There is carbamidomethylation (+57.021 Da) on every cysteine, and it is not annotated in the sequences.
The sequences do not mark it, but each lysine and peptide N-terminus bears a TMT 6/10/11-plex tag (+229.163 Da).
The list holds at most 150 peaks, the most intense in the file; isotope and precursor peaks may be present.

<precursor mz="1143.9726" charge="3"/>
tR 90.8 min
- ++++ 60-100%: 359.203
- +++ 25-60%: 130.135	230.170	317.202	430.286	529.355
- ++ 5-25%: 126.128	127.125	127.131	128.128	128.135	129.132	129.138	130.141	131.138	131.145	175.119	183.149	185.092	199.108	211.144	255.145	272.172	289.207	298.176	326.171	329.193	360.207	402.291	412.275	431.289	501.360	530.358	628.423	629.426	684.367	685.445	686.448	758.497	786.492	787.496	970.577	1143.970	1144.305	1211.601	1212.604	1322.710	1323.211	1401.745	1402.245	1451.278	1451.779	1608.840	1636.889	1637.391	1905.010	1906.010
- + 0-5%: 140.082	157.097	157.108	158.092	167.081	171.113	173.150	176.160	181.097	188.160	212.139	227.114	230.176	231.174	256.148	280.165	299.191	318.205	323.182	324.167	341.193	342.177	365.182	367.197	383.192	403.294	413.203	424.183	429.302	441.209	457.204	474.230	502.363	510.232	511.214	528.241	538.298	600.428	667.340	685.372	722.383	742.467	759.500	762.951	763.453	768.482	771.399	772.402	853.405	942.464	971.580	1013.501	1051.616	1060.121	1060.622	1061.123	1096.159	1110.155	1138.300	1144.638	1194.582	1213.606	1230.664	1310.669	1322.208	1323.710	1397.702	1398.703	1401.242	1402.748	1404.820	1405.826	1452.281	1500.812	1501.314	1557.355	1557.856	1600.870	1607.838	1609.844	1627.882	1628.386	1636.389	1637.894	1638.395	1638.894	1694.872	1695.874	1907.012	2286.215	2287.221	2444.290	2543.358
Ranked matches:
1. SLVVGTPSPTLSRPLSPLSVPTAGNSPLDSPR selected as M+1: 90%
Modifications: only the fixed ones | Bond coverage: 21 of 31 | Source protein: Microtubule-associated serine/threonine-protein kinase 3 (Mast3, Q3U214) | Protein's organism: Mus musculus | Neutral mass: 3428.896 Da (M+1 peak) | Order not shown by the fragments: P7-S8, P9-R13, P14-L15, P17-L18, P21-T22, G24-N25, P27-L28
Assignments: y3 (359.203); b3 (529.355); b2 (430.286); reporter ion (130.135); b1 (317.202); whole tag (230.170); y1 (175.119); b4 (628.423); b5 (685.445); a2 (402.291); b6 (786.492); reporter ion (129.132); y3 isotope (360.207); a3 (501.360); reporter ion (131.145); y2-NH3 (255.145); y12 (1211.601); reporter ion (128.128); y2 (272.172); b3 isotope (530.358); reporter ion (130.141); reporter ion (127.125); reporter ion (128.135); reporter ion (129.138); y12 isotope (1212.604); reporter ion (131.138); y19 isotope (1906.010); b2 isotope (431.289); y26++ isotope (1322.710); reporter ion (127.131); a1 (289.207); b6 isotope (787.496); y28++ isotope (1401.745); a6 (758.497); y6 (684.367); b4 isotope (629.426); reporter ion (126.128); y26++ 2nd isotope (1323.211); y28++ 2nd isotope (1402.245); internal PLS (298.176); y19 (1905.010); y16 isotope (1608.840); internal PL-CO (183.149); internal PLD (326.171); b5 isotope (686.448); internal PS (185.092); internal PL (211.144); internal TP (199.108); b8 (970.577); b2-H2O (412.275); internal SPLD (413.203); y3-NH3 (342.177); y16 (1607.838); internal VG (157.097); internal TP-H2O (181.097); internal PLS-H2O (280.165); y3-H2O (341.193); a4 (600.428); b1 isotope (318.205); b19++ isotope (1060.622); y19 2nd isotope (1907.012); internal TP-CO (171.113); y7 (771.399); y1-NH3 (158.092); b6-H2O (768.482); a6 isotope (759.500); a3 isotope (502.363); y6-NH3 (667.340); y9 (942.464); y4 (474.230); b19++ 2nd isotope (1061.123); b8 isotope (971.580); y6 isotope (685.372); y12 2nd isotope (1213.606); b19++ (1060.121); a2 isotope (403.294); y28++ 3rd isotope (1402.748); internal PTAGNS (528.241); y14 (1397.702); y10 (1013.501); y16 2nd isotope (1609.844); y4-NH3 (457.204); y17 isotope (1695.874); whole tag isotope (231.174); y12-NH3 (1194.582); b31++ isotope (1628.386); y13 (1310.669); internal PS-H2O (167.081); y26++ (1322.208); y26++ 3rd isotope (1323.710); y2-NH3 isotope (256.148); b13++ isotope (763.453); y14 isotope (1398.703); internal PTAGN (441.209); internal TPSP (383.192); y17 (1694.872); y28++ (1401.242); y1-H2O (157.108); b13++ (762.951); b31++ (1627.882); y7 isotope (772.402)

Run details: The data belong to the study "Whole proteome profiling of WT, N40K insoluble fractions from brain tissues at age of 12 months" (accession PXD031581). Organism: Mus musculus. Recorded for this sample: run type: fraction series; material: hippocampus; time: 12 months of age; extract: RIPA-insoluble fraction (8 M urea, 2% SDS); tmt mix: wild type and N40K transgenic; fraction: 25. Protease used: trypsin. MS/MS on Q Exactive HF, fragmentation by HCD.